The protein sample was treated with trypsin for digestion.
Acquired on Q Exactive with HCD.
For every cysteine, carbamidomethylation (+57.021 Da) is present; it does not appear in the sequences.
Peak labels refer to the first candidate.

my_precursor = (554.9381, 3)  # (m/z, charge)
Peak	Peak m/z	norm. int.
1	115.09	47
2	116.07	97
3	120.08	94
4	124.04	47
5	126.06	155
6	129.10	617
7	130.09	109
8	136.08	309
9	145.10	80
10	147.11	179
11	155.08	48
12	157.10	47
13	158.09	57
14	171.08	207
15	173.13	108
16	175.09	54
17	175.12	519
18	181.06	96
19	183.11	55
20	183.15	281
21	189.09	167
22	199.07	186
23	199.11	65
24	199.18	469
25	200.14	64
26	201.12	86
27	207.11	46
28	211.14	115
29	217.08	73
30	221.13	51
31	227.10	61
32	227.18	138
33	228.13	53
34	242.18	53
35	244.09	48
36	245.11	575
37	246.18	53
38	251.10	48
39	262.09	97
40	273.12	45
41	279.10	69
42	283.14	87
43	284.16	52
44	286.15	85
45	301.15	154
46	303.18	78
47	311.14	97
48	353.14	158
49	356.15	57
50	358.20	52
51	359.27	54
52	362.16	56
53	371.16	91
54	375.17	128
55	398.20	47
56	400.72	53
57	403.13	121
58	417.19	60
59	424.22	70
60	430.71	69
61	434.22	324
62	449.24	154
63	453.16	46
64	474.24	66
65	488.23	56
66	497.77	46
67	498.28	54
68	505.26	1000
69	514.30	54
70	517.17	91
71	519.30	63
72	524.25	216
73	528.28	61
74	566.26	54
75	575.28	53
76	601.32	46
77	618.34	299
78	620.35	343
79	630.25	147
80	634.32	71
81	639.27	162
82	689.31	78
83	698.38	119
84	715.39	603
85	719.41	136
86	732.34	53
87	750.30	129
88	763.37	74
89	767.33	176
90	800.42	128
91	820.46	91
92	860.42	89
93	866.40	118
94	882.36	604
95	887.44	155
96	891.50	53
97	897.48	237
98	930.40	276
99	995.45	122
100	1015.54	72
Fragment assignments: 158.09 y1-NH3 | 175.12 y1 | 189.09 a2 | 199.07 b2-H2O | 217.08 b2 | 286.15 y2-NH3 | 301.15 internal KGD | 303.18 y2 | 358.20 y6 2+ | 375.17 internal M(+15.99)NL | 398.20 internal KGDP | 403.13 b4-H2O | 417.19 b8 2+ | 434.22 y3 | 488.23 y4-NH3 | 505.26 y4 | 517.17 b5-H2O | 618.34 y5 | 630.25 b6-H2O | 715.39 y6 | 887.44 y8 | 930.40 b9-H2O | 1015.54 y9
Proposed peptide: ESGM(+15.99)NLKGDPLAMQR [0.99]
Modifications: oxidation on M4 | Formula: C67H115N21O24S2 | Precursor error: +3.6 ppm | Matched intensity: 34% | Cleavages seen: 10 of 14 | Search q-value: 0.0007 | Residues the ladder does not order: E1-S2, G3-L6